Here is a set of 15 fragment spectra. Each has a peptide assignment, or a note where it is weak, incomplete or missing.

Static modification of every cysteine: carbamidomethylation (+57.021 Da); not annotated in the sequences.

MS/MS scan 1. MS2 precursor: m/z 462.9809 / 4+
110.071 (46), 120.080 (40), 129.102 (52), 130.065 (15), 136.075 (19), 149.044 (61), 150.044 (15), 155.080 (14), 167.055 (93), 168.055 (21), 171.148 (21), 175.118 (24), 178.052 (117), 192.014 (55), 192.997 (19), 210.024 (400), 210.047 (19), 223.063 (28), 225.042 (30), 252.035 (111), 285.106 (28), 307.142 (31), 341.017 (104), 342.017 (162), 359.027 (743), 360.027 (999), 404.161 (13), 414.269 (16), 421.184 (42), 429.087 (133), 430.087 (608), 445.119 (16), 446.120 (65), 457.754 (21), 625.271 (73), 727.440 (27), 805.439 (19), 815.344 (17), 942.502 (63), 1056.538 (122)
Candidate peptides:
1. KLTALDYHNPAGFNCK (prob. 90%)
Molecular formula: C82H125N23O24S | Precursor mass error: -2.4 ppm | Taxon: Homo sapiens | Residues whose order the peaks leave open: K1-A4, L5-Y7, P10-A11, G12-F13, C15-K16
What each peak is: {"1056.538": "b9", "625.271": "y5", "942.502": "b8", "129.102": "y1-H2O", "110.071": "immonium H", "421.184": "y3", "120.080": "immonium F", "307.142": "y2", "805.439": "b7", "136.075": "immonium Y", "414.269": "b4", "404.161": "y3-NH3"}

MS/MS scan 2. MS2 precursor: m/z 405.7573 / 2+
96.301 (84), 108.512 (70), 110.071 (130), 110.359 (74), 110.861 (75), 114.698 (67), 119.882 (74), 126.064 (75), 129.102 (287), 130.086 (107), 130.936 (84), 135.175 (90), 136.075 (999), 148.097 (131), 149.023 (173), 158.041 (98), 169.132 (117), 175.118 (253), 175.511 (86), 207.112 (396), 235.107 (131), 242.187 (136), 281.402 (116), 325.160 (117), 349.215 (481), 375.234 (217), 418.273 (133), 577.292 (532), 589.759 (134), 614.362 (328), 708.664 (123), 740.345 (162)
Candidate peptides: unknown

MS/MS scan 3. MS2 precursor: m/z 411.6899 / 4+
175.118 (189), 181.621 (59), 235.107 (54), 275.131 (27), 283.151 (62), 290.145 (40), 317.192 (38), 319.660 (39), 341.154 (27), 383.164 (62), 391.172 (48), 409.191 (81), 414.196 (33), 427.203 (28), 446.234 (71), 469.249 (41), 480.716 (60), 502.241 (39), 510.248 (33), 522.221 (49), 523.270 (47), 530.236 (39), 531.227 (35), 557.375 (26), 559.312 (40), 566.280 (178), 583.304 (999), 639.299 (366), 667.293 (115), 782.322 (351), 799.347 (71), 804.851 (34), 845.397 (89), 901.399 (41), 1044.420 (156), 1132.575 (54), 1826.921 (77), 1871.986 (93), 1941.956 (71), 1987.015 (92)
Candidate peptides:
1. QDRFHDFDHRDR (prob. 90%)
Molecular formula: C69H98N26O22 | Precursor mass error: -2.7 ppm | Taxon: Homo sapiens | Residues whose order the peaks leave open: Q1-H5, F7-D8, H9-R10
What each peak is: {"583.304": "y4", "782.322": "b6-NH3", "175.118": "y1", "566.280": "y4-NH3", "1044.420": "b8-NH3", "667.293": "b5-NH3", "845.397": "y6", "409.191": "DHR internal", "799.347": "b6", "383.164": "b3-NH3", "283.151": "y4-H2O^2", "480.716": "y7^2", "522.221": "b8-H2O^2", "391.172": "b6-H2O^2", "290.145": "y2", "530.236": "b4-NH3", "531.227": "b8^2", "414.196": "y6-H2O^2", "341.154": "y5-NH3^2"}

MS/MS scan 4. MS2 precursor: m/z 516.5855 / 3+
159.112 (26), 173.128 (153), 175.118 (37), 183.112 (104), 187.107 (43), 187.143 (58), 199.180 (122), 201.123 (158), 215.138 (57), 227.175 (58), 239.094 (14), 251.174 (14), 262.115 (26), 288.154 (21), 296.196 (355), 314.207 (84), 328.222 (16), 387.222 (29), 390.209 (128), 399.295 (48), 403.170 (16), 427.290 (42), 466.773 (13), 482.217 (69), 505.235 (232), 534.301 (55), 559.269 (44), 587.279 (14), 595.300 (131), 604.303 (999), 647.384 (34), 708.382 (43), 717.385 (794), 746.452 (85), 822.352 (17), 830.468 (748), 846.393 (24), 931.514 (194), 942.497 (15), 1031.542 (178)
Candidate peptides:
1. EHKMDQAIIFCR (prob. 90%)
Molecular formula: C66H106N20O19S2 | Precursor mass error: -2.4 ppm | Taxon: Homo sapiens | Residues whose order the peaks leave open: E1-Q6, F10-C11
What each peak is: {"595.300": "y4", "390.209": "y6^2", "482.217": "y3", "708.382": "y5", "175.118": "y1", "822.352": "b7-H2O"}

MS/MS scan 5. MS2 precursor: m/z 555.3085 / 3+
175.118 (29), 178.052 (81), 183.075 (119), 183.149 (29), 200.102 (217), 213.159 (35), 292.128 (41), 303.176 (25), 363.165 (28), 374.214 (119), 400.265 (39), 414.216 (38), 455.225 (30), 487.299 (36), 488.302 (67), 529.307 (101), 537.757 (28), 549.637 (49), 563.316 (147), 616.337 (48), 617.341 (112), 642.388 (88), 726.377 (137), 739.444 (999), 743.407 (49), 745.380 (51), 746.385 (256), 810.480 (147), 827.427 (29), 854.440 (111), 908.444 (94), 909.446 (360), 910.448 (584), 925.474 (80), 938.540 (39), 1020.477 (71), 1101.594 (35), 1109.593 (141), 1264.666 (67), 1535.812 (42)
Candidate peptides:
1. KATVYYQAPLEKPR (prob. 99%)
Molecular formula: C77H122N20O21 | Precursor mass error: -3.4 ppm | Taxon: Homo sapiens | Residues whose order the peaks leave open: A2-Y5, K12-P13
What each peak is: {"739.444": "y6", "200.102": "QA internal", "810.480": "y7", "563.316": "b5", "726.377": "b6", "854.440": "b7", "529.307": "y4", "908.444": "b8-NH3", "642.388": "y5", "925.474": "b8", "549.637": "parent-NH3^3", "1535.812": "y13", "292.128": "YQ internal", "938.540": "y8", "400.265": "y3", "1101.594": "y9", "175.118": "y1", "363.165": "YQA internal"}

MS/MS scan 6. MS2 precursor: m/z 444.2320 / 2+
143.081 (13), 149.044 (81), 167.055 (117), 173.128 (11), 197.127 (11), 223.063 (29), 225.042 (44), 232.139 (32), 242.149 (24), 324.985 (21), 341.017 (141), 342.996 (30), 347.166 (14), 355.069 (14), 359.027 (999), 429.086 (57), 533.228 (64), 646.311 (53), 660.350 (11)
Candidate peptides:
1. LQLGGEDR (prob. 90%)
Molecular formula: C36H62N12O14 | Precursor mass error: -1.6 ppm | Taxon: Homo sapiens | Residues whose order the peaks leave open: L1-Q2, G4-R8
What each peak is: {"533.228": "y5", "646.311": "y6", "242.149": "b2"}

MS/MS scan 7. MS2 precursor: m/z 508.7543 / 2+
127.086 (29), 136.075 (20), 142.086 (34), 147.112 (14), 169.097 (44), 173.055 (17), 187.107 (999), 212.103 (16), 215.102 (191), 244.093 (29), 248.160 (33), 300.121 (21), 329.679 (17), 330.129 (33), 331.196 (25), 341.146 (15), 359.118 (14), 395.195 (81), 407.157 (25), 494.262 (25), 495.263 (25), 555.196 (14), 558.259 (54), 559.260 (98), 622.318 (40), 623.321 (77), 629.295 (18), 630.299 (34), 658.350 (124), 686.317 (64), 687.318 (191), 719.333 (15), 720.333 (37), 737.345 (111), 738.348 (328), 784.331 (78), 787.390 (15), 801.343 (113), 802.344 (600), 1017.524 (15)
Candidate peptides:
1. AGTEPSDAIR (prob. 60%)
2. another sequence or form (prob. 40%)
What each peak is: {"658.350": "y6", "329.679": "y6^2", "212.103": "b3-H2O", "341.146": "b4-H2O", "787.390": "y7"}

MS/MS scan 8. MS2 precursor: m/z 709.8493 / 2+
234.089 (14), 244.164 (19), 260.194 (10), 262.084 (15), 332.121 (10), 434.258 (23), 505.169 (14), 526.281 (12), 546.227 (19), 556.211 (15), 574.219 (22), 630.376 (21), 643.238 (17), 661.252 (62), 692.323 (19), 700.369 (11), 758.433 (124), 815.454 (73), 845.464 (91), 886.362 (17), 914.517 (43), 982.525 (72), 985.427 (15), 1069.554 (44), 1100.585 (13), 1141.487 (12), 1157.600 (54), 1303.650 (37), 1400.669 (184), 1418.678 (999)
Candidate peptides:
1. DSFSHSPGAVSSLK (prob. 99%)
Molecular formula: C61H95N17O22 | Precursor mass error: +0.2 ppm | Taxon: Homo sapiens | Residues whose order the peaks leave open: S2-F3, P7-A9, L13-K14
What each peak is: {"1418.678": "parent", "758.433": "y8", "845.464": "y9", "982.525": "y10", "661.252": "b6", "1069.554": "y11", "1303.650": "y13", "434.258": "y4", "574.219": "b5", "546.227": "a5", "886.362": "b9", "643.238": "b6-H2O", "985.427": "b10", "556.211": "b5-H2O", "1141.487": "b12-H2O", "260.194": "y2", "332.121": "b3-H2O"}

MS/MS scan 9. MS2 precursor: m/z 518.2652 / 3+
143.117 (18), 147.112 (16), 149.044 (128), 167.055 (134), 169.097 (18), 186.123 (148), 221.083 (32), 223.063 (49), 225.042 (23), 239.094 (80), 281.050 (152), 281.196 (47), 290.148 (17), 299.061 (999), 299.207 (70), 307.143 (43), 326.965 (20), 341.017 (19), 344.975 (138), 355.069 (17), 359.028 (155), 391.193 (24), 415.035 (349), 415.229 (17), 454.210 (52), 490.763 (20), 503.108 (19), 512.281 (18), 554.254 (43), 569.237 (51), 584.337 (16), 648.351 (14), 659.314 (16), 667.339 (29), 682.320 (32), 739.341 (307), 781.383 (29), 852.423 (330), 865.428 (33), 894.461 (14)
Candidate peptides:
1. KTGQPM[Oxidation]INLYTDR (prob. 90%)
Molecular formula: C66H109N19O22S | Precursor mass error: +1.4 ppm | Taxon: Homo sapiens | Residues whose order the peaks leave open: K1-Q4, D12-R13
What each peak is: {"554.254": "y4", "667.339": "y5", "781.383": "y6", "391.193": "y3", "512.281": "b5", "290.148": "y2", "415.229": "b4", "659.314": "b6", "894.461": "y7"}

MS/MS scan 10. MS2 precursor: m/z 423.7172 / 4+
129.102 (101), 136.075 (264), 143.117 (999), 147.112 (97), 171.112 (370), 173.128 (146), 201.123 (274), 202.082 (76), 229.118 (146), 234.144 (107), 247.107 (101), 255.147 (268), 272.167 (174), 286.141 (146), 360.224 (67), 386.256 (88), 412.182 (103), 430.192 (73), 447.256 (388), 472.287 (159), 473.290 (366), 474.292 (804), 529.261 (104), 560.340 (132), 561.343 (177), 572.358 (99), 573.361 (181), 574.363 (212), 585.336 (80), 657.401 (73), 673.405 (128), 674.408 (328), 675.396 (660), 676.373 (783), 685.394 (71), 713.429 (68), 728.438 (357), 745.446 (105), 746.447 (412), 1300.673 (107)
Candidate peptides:
1. VEYSEEELKTHISK (prob. 90%)
Molecular formula: C74H118N18O27 | Precursor mass error: -1.0 ppm | Taxon: Homo sapiens | Residues whose order the peaks leave open: V1-E2, S4-L8, T10-I12
What each peak is: {"201.123": "a2", "136.075": "immonium Y", "229.118": "b2", "1300.673": "y11", "234.144": "y2", "129.102": "y1-H2O", "147.112": "y1", "585.336": "y5", "713.429": "y6"}

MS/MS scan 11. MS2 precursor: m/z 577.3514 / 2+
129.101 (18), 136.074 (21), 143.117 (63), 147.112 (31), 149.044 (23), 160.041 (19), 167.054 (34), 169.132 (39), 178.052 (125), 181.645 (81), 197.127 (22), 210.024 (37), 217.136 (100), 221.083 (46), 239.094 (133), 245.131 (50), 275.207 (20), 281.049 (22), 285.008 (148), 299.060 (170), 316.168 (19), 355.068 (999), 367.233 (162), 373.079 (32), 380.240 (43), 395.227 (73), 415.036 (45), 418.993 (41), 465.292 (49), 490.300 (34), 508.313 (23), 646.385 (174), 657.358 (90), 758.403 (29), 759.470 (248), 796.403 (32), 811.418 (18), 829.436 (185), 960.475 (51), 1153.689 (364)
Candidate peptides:
1. YLIQKLFTK (prob. 90%)
Molecular formula: C57H92N12O13 | Precursor mass error: -2.1 ppm | Taxon: Homo sapiens | Residues whose order the peaks leave open: Y1-K5, F7-T8
What each peak is: {"1153.689": "parent", "759.470": "b6", "646.385": "b5", "395.227": "y3", "380.240": "b6^2", "490.300": "y4-H2O", "147.112": "y1", "508.313": "y4", "136.074": "immonium Y", "129.101": "y1-H2O"}

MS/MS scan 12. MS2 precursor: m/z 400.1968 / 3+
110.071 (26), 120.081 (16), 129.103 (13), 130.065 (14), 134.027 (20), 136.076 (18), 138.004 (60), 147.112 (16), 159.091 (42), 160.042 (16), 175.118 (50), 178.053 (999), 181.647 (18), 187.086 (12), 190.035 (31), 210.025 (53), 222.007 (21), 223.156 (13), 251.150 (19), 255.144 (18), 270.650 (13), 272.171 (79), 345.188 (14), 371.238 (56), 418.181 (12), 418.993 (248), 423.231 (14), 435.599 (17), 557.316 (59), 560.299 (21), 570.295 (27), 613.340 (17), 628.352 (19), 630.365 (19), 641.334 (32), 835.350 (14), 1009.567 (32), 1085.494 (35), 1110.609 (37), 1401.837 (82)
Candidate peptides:
1. LHICDHFTR (prob. 90%)
Molecular formula: C52H79N17O14S | Precursor mass error: -2.3 ppm | Taxon: Homo sapiens | Residues whose order the peaks leave open: C4-D5, F7-T8
What each peak is: {"175.118": "y1", "1085.494": "y8", "110.071": "immonium H", "560.299": "y4", "251.150": "b2", "120.081": "immonium F", "423.231": "y3", "835.350": "y6", "223.156": "a2", "418.181": "y6^2"}

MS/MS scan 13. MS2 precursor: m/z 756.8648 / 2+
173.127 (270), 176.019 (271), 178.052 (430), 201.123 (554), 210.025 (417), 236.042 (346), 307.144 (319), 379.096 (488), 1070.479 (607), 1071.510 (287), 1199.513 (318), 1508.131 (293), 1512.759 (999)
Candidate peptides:
1. SILEGSDEYLVCK (prob. 90%)
Molecular formula: C65H105N15O24S | Precursor mass error: -1.8 ppm | Residues whose order the peaks leave open: S1-I2, G5-V11, C12-K13
What each peak is: {"1070.479": "y9", "201.123": "b2", "307.144": "y2", "1199.513": "y10", "173.127": "a2"}

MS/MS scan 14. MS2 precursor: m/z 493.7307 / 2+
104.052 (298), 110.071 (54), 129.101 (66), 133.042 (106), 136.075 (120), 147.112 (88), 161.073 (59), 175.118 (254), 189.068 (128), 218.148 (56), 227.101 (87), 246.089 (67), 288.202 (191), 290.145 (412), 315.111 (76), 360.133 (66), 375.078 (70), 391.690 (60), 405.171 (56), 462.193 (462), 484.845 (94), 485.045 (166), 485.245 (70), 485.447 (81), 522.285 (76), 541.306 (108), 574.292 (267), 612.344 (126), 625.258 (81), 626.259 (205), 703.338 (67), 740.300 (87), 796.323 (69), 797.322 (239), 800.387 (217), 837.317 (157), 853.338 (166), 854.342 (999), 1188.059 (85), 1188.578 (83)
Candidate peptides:
1. EGPEGNDIR (prob. 99%)
Molecular formula: C39H63N13O17 | Precursor mass error: +0.4 ppm | Residues whose order the peaks leave open: E1-G2, G5-D7
What each peak is: {"574.292": "y5", "175.118": "y1", "800.387": "y7", "288.202": "y2", "703.338": "y6", "391.690": "y7-H2O^2"}

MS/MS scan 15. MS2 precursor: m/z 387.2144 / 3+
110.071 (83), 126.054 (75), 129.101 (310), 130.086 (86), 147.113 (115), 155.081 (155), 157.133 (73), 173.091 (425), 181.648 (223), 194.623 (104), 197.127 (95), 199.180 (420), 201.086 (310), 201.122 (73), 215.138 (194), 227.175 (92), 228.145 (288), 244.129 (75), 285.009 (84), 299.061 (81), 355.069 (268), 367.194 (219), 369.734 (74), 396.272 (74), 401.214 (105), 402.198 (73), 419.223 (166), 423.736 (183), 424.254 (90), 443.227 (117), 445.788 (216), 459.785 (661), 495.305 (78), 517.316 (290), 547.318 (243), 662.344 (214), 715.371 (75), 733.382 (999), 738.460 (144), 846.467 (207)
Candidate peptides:
1. AEIIADKQSGK (prob. 99%)
Molecular formula: C49H86N14O18 | Precursor mass error: -2.7 ppm | Taxon: Homo sapiens | Residues whose order the peaks leave open: A1-E2, Q8-G10
What each peak is: {"733.382": "y7", "173.091": "a2", "199.180": "II-CO internal", "201.086": "b2", "129.101": "y1-H2O", "547.318": "y5", "367.194": "y7^2", "662.344": "y6", "846.467": "y8", "423.736": "y8^2", "419.223": "y4", "443.227": "ADKQ internal", "147.113": "y1", "401.214": "y4-H2O", "227.175": "II internal", "130.086": "y1-NH3", "244.129": "DK internal", "715.371": "y7-H2O", "402.198": "y4-NH3"}

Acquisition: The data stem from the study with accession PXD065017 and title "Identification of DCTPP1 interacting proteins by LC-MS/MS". Material from Homo sapiens was analysed. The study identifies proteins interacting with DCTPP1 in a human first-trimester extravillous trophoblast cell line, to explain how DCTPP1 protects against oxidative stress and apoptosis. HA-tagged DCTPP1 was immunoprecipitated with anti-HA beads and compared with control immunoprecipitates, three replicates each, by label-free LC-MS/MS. The proteins had been digested by trypsin. Which instrument? Orbitrap Eclipse. Fragment m/z values are singly charged equivalents where a charge could be assigned, and as recorded otherwise.